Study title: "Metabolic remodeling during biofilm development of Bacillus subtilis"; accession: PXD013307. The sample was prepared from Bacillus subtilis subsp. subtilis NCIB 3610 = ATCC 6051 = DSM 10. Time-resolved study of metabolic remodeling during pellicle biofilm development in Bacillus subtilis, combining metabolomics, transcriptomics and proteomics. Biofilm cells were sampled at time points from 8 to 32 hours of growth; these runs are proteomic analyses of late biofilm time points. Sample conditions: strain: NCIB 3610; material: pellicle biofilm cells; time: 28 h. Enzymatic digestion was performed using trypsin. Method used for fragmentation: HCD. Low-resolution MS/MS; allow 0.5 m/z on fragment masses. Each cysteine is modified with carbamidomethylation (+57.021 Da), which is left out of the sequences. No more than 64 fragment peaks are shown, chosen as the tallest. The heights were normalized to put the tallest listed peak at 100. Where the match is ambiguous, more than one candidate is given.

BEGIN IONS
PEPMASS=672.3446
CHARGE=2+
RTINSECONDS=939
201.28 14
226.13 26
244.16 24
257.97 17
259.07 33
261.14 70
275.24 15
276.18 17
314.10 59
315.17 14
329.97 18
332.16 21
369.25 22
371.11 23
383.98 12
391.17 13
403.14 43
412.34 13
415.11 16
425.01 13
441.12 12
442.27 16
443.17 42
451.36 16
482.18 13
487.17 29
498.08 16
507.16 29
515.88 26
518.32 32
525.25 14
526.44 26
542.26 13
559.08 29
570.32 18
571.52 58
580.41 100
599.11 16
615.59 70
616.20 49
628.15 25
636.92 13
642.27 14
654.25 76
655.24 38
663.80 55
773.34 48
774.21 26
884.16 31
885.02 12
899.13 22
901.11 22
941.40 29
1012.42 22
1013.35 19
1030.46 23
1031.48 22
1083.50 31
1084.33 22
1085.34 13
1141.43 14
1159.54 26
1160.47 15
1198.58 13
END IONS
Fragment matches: 261.14 y2 +NK | 332.16 y3 +A | 403.14 y4 +A | 518.32 y5 +D | 773.34 y7 +GK[Butyryl] | 451.36 y8++ +Q | 1030.46 y9 +E | 515.88 y9++ | 1159.54 y10 +E | 580.41 y10++ | 615.59 y11++ +A | 314.10 b3 +IAE | 443.17 b4 +E | 628.15 b6 +QG | 941.40 b8 +K[Butyryl]D | 1012.42 b9 +A | 1083.50 b10 +A | 542.26 b10++ | 415.11 a4 | 774.21 y7 isotope | 1084.33 b10 isotope | 1160.47 y10 isotope
Sequences that fit: {"IAEEQGK[Butyryl]DAANK": "80%", "something unlisted": "20%"}